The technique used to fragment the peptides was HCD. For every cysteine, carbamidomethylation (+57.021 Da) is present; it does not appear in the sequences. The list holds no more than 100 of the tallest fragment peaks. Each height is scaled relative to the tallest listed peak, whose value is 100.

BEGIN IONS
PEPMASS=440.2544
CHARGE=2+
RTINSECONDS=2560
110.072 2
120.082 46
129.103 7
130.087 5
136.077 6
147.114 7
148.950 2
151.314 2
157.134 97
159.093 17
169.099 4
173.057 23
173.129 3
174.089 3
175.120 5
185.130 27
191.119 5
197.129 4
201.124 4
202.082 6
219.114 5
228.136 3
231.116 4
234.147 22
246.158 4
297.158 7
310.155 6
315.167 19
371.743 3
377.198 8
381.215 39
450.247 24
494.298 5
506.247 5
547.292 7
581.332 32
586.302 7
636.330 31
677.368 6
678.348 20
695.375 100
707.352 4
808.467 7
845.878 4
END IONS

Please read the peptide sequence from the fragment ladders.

The 2+ precursor at m/z 440.2544 corresponds to a neutral mass of 878.494 Da.

With water plus a proton (19.018) as the starting point, the y ladder from the C-terminus reads:
y1 147.114: +128.096 = K
y2 234.147: +87.033 = S
y3 381.215: +147.068 = F
y4 494.298: +113.083 = L/I
y5 581.332: +87.034 = S
y6 695.375: +114.043 = N
y7 808.467: +113.092 = L/I
Step from the last y ion to MH+: 71.03 = A

This spectrum was matched to ALNSIFSK, which has a computed mass of 878.486 Da. The mass differences alone cannot distinguish L from I.

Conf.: 0.99
Identified fragments: 120.082 -> imm(F), 129.103 -> y1-H2O, 130.087 -> y1-NH3, 147.114 -> y1, 157.134 -> a2, 173.129 -> internal-SI-CO, 174.089 -> internal-NS-CO, 185.130 -> b2, 201.124 -> internal-SI, 202.082 -> internal-NS, 228.136 -> internal-LN, 234.147 -> y2, 297.158 -> internal-LNS-H2O, 315.167 -> internal-LNS, 381.215 -> y3, 494.298 -> y4, 581.332 -> y5, 677.368 -> y6-H2O, 678.348 -> y6-NH3, 695.375 -> y6, 808.467 -> y7